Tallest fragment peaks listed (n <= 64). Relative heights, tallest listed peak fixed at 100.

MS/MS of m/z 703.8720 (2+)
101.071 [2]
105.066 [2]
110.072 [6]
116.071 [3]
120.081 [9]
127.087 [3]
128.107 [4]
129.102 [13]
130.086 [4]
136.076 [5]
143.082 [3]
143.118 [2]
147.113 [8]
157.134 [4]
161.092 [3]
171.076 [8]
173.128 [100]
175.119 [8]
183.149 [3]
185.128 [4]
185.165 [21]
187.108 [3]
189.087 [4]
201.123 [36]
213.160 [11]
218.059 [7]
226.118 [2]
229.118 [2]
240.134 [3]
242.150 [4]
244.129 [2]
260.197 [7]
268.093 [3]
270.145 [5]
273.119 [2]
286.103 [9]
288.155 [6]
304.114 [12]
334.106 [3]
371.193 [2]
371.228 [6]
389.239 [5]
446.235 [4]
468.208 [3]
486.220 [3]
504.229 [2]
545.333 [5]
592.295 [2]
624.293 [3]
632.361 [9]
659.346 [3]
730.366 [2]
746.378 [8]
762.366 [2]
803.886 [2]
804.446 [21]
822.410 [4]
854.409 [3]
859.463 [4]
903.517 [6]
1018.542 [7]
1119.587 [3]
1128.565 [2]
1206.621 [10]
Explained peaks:
mz,ion
147.113,y1 +K
260.197,y2 +L
389.239,y3 +E
545.333,y5 +GV
632.361,y6 +S
804.446,y8 +TA
903.517,y9 +V
1018.542,y10 +D
1119.587,y11 +T
1206.621,y12 +S
201.123,b2 +SI
288.155,b3 +S
504.229,b5 +TD
129.102,y1-H2O
130.086,y1-NH3
371.228,y3-H2O
270.145,b3-H2O
371.193,b4-H2O
486.220,b5-H2O
173.128,a2
161.092,int ST-CO
171.076,int ST-H2O
189.087,int ST
226.118,int SGV-H2O
229.118,int VE
244.129,int SGV
286.103,int STD-H2O
304.114,int STD
Proposed sequence: SISTDVTASGVELK
P(correct): 0.99
Next best: none
Modified residues: none | Formula: C59H103N15O24 | Calculated monoisotopic mass: 1405.7300 Da | Error: -0.4 ppm | Protein's organism: Aliivibrio salmonicida | Stretches of unproven order: S1-I2, T7-A8, G10-V11
Looks chimeric with: VIADM[Oxidation]LSNVGVDR, charge 2, m/z 702.86; its peaks: y1 175.119, b2 213.160, y4 446.235, b6 659.346, b7 746.378, y8 859.463

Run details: Sampled organism(s): Aliivibrio salmonicida LFI1238. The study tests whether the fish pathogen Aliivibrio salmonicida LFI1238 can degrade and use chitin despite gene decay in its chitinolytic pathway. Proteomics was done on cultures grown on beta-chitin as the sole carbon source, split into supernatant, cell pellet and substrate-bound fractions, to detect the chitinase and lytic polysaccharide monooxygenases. Conditions of this sample: strain: LFI1238; medium: minimal medium with 1% beta-chitin as sole carbon source; time: mid-exponential phase. The proteins were cleaved with trypsin. MS/MS on Q Exactive, fragmentation by HCD.